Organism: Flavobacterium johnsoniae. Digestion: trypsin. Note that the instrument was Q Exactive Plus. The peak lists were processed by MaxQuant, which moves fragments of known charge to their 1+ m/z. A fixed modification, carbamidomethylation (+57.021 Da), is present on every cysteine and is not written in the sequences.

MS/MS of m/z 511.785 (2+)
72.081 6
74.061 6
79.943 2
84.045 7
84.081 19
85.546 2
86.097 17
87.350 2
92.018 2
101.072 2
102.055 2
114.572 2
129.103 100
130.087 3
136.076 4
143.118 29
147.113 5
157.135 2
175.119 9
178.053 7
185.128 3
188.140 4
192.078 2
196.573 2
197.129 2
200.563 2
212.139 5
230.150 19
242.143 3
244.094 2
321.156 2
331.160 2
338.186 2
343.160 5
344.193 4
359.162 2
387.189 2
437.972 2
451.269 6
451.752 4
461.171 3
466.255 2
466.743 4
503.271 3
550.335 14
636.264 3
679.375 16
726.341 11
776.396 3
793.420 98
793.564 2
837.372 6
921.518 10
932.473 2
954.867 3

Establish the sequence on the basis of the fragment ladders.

The precursor sits at m/z 511.785 with charge 2+, so the neutral mass is 1021.555 Da.

The y series goes from the C-terminus, and its starting value is water plus a proton (19.018):
y1 175.119: +156.101 = R
y2 338.186: +163.067 = Y
y3 451.269: +113.083 = L/I
y4 550.335: +99.066 = V
y5 679.375: +129.040 = E
y6 793.420: +114.045 = N
y7 921.518: +128.098 = K
The last y ion falls 101.04 short of MH+, which corresponds to T

b series (read from the N-terminus; start 1.007, a proton):
b2 230.150: +229.143 = a mass that would fit K + T
b3 344.193: +114.043 = N

Peptide: TKNEVIYR | calculated mass: 1021.556 Da. The steps do not tell L from I, so the letters chosen there are not shown by the ladders.

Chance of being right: 99%
Labelled peaks:
mz,ion
72.081,immonium V
74.061,a1
84.045,immonium E-H2O
84.081,immonium K-NH3
86.097,immonium L/I
102.055,immonium E
136.076,immonium Y
175.119,y1
212.139,b2-H2O
230.150,b2
244.094,int NE
321.156,y2-NH3
338.186,y2
343.160,int NEV
344.193,b3
451.269,y3
503.271,prec-NH3 2+
550.335,y4
679.375,y5
776.396,y6-NH3
793.420,y6
921.518,y7